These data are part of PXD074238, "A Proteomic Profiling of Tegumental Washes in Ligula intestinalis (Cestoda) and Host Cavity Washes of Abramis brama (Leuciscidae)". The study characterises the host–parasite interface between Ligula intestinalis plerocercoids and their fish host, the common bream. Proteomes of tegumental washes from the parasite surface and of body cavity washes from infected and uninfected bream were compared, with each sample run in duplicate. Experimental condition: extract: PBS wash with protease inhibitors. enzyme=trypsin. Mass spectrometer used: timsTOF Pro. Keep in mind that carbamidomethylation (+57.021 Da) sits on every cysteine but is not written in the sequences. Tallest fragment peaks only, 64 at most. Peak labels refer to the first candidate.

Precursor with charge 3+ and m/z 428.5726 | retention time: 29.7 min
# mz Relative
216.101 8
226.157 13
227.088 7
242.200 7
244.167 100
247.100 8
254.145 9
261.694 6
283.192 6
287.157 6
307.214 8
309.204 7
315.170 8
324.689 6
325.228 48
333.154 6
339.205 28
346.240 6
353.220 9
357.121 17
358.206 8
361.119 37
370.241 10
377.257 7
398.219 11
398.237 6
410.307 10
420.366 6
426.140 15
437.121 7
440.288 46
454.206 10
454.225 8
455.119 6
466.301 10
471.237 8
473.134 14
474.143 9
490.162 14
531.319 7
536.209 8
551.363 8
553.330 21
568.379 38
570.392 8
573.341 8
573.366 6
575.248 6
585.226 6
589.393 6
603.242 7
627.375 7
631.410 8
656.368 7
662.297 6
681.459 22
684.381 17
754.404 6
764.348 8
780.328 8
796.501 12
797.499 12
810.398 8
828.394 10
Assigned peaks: y2 at 244.167, internal NMD at 361.119, y4 at 440.288, b8²⁺ at 471.237, internal ENMD at 490.162, y5-NH3 at 551.363, y5 at 568.379, a5 at 575.248, b5-H2O at 585.226, b5 at 603.242, y6 at 681.459, y7 at 796.501
Ranked matches:
1. IENMDLKPVPK [high]
Modifications: none
Molecular formula: C57H98N14O17S
Error: +0.4 ppm
Matched intensity: 37%
Bond coverage: 6 of 10
Stretches of unproven order: I1-M4, P10-K11